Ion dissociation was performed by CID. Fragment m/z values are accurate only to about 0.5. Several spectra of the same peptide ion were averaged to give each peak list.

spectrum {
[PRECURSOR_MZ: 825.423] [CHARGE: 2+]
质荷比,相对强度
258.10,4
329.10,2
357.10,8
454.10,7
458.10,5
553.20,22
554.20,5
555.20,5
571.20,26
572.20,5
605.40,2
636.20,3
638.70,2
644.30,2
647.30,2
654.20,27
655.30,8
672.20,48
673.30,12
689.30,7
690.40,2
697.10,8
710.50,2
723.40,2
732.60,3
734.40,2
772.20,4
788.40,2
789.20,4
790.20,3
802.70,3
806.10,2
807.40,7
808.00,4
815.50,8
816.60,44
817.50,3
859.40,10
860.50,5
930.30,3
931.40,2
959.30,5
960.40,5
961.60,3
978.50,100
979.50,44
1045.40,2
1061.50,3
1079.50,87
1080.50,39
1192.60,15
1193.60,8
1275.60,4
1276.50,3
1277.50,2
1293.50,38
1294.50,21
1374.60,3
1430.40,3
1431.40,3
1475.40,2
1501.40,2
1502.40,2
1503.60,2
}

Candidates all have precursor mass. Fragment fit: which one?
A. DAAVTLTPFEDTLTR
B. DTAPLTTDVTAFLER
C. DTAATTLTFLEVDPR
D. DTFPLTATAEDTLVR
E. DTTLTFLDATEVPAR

DAAVTLTPFEDTLTR, choice A. A count of matched b and y ions gives 17 for A, 2 for B, 1 for C, 3 for D and 5 for E.

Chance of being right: 0.99
Peak annotations:
a4 329.10
b4 357.10
b5 458.10
b6-H2O 553.20
b6-H2O iso1 554.20
b6 571.20
b6 iso1 572.20
y5 605.40
y11++ 647.30
b7-H2O 654.20
b7-H2O iso1 655.30
b7 672.20
b7 iso1 673.30
y6 734.40
parent-H2O++ 816.60
y8-H2O 960.40
y8-H2O iso1 961.60
y8 978.50
y8 iso1 979.50
b10 1045.40
y9-H2O 1061.50
y9 1079.50
y9 iso1 1080.50
y10 1192.60
y10 iso1 1193.60
y11-H2O 1275.60
y11 1293.50
y11 iso1 1294.50